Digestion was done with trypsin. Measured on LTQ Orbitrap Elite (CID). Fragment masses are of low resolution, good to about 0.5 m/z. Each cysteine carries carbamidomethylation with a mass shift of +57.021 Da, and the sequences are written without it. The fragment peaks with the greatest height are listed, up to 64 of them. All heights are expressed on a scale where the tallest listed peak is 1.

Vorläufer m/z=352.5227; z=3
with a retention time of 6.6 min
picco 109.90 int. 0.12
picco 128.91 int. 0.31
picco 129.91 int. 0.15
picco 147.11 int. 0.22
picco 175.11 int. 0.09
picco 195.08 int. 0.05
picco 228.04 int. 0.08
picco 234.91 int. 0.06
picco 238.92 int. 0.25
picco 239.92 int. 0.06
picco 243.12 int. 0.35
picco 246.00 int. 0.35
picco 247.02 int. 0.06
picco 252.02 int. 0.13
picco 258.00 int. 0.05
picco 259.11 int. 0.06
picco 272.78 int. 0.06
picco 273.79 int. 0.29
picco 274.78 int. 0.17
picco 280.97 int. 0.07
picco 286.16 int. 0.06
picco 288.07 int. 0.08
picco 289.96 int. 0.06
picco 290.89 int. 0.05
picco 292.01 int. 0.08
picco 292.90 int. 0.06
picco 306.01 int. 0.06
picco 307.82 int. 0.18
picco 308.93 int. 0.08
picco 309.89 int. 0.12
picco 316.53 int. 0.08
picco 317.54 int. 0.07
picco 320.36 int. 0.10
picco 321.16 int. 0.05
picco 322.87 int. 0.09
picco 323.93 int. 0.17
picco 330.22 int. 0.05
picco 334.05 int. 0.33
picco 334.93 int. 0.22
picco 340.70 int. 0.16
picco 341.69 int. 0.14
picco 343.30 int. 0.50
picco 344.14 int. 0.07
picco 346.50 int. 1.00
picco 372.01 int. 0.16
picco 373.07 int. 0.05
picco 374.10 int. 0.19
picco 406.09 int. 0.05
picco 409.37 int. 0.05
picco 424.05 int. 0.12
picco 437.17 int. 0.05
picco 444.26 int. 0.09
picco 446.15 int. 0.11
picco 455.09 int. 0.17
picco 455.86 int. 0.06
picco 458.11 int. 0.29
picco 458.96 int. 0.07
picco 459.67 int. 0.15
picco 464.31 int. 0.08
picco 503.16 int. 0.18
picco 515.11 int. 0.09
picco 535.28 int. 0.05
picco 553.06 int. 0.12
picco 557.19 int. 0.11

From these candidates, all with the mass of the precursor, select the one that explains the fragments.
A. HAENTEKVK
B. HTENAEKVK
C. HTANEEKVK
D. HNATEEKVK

The answer is HTANEEKVK, option C. Per candidate, the matched b and y ions number 11 for A, 13 for B, 15 for C and 13 for D.

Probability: 99%
Annotated peaks: precursor-H2O(3+) 346.50, y2 246.00, y1-H2O 128.91, b2 238.92, y3 374.10, y4 503.16, b8(2+) 455.09, y8(2+) 459.67, y4(2+) 252.02, b5 553.06, b4 424.05, immonium H 109.90, y2-H2O 228.04, b3-H2O 292.01, y5(2+) 316.53